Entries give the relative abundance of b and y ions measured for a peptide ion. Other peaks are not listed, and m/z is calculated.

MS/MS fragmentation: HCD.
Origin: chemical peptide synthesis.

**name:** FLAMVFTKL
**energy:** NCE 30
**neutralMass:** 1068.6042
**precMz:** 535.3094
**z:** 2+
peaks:
[132.102,6%] "y1"; [260.197,17%] "y2"; [261.160,50%] "b2"; [332.197,26%] "b3"; [361.245,14%] "y3"; [508.313,20%] "y4"; [607.381,19%] "y5"; [738.422,19%] "y6"; [809.459,100%] "y7"; [922.543,11%] "y8"
$$$$

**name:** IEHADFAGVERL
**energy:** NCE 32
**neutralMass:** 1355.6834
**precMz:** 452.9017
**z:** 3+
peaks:
[258.661,3%] "y4²⁺"; [283.632,4%] "b5²⁺"; [288.203,7%] "y2"; [357.166,1%] "b6²⁺"; [380.193,8%] "b3"; [417.246,45%] "y3"; [451.230,4%] "b4"; [516.314,16%] "y4"; [566.257,28%] "b5"; [573.336,100%] "y5";
[644.373,13%] "y6"; [713.325,24%] "b6"; [784.362,2%] "b7"; [791.441,1%] "y7"; [841.384,6%] "b8"; [977.505,1%] "y9"
$$$$

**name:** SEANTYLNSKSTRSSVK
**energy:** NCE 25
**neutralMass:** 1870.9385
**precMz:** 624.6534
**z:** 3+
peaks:
[147.113,3%] "y1"; [217.082,40%] "b2"; [288.119,9%] "b3"; [402.162,2%] "b4"; [490.280,1%] "y9²⁺"; [503.210,2%] "b5"; [547.302,7%] "y10²⁺"; [603.844,11%] "y11²⁺"; [685.375,20%] "y12²⁺"; [735.899,25%] "y13²⁺";
[792.921,35%] "y14²⁺"; [828.439,100%] "y15²⁺"; [863.424,2%] "b16²⁺"; [892.961,2%] "y16²⁺"; [1093.596,1%] "y10"
$$$$

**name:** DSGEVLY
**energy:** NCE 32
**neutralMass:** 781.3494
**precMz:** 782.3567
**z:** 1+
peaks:
[182.081,6%] "y1"; [203.066,10%] "b2"; [260.088,10%] "b3"; [295.165,9%] "y2"; [389.130,100%] "b4"; [488.199,33%] "b5"; [601.283,4%] "b6"
$$$$

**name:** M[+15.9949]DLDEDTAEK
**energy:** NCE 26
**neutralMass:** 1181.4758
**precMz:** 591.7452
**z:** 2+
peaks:
[147.113,9%] "y1"; [263.070,49%] "b2"; [276.155,8%] "y2"; [347.193,7%] "y3"; [376.154,35%] "b3"; [448.240,14%] "y4"; [460.714,3%] "y8²⁺"; [491.181,9%] "b4"; [563.267,17%] "y5"; [620.223,2%] "b5";
[692.310,28%] "y6"; [735.250,4%] "b6"; [807.337,100%] "y7"; [836.298,2%] "b7"; [907.335,1%] "b8"; [920.421,54%] "y8"; [1035.448,25%] "y9"
$$$$

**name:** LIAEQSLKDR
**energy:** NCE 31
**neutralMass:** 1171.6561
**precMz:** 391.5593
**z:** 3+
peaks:
[175.119,40%] "y1"; [227.175,13%] "b2"; [290.146,18%] "y2"; [309.682,6%] "y5²⁺"; [373.711,22%] "y6²⁺"; [418.241,31%] "y3"; [438.233,23%] "y7²⁺"; [473.751,86%] "y8²⁺"; [530.293,14%] "y9²⁺"; [531.325,30%] "y4";
[618.357,100%] "y5"; [746.416,71%] "y6"; [875.458,21%] "y7"; [946.495,14%] "y8"
$$$$

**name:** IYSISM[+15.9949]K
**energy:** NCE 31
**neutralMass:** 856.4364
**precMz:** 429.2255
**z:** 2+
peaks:
[147.113,17%] "y1"; [277.155,19%] "b2"; [294.148,24%] "y2"; [364.187,5%] "b3"; [381.180,70%] "y3"; [494.264,14%] "y4"; [581.296,100%] "y5"; [744.360,40%] "y6"
$$$$

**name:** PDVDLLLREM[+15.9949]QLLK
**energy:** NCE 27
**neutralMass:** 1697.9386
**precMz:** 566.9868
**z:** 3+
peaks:
[147.113,12%] "y1"; [213.087,42%] "b2"; [260.197,8%] "y2"; [312.155,8%] "b3"; [427.182,8%] "b4"; [523.805,8%] "y8²⁺"; [580.347,12%] "y9²⁺"; [636.889,25%] "y10²⁺"; [663.840,21%] "b11²⁺"; [694.403,42%] "y11²⁺";
[720.382,8%] "b12²⁺"; [743.937,75%] "y12²⁺"; [801.450,100%] "y13²⁺"
$$$$

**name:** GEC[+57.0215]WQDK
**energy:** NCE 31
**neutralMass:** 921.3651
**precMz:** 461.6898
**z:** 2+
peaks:
[147.113,25%] "y1"; [187.071,44%] "b2"; [262.140,42%] "y2"; [368.658,34%] "y5²⁺"; [390.198,32%] "y3"; [576.278,59%] "y4"; [736.308,100%] "y5"
$$$$

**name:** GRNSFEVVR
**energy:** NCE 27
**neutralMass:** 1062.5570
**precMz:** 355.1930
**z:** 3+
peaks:
[175.119,39%] "y1"; [187.132,3%] "y3²⁺"; [208.106,3%] "b4²⁺"; [214.130,4%] "b2"; [274.187,44%] "y2"; [281.640,3%] "b5²⁺"; [328.173,14%] "b3"; [373.256,99%] "y3"; [415.205,60%] "b4"; [502.298,100%] "y4";
[562.273,25%] "b5"; [649.367,3%] "y5"; [691.316,15%] "b6"
$$$$

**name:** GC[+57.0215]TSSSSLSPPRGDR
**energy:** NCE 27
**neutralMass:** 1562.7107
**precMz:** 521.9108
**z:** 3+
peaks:
[175.119,4%] "y1"; [218.059,14%] "b2"; [319.107,3%] "b3"; [349.191,3%] "y6²⁺"; [392.707,3%] "y7²⁺"; [449.249,3%] "y8²⁺"; [492.765,7%] "y9²⁺"; [536.281,14%] "y10²⁺"; [579.797,28%] "y11²⁺"; [623.313,45%] "y12²⁺";
[673.837,100%] "y13²⁺"
$$$$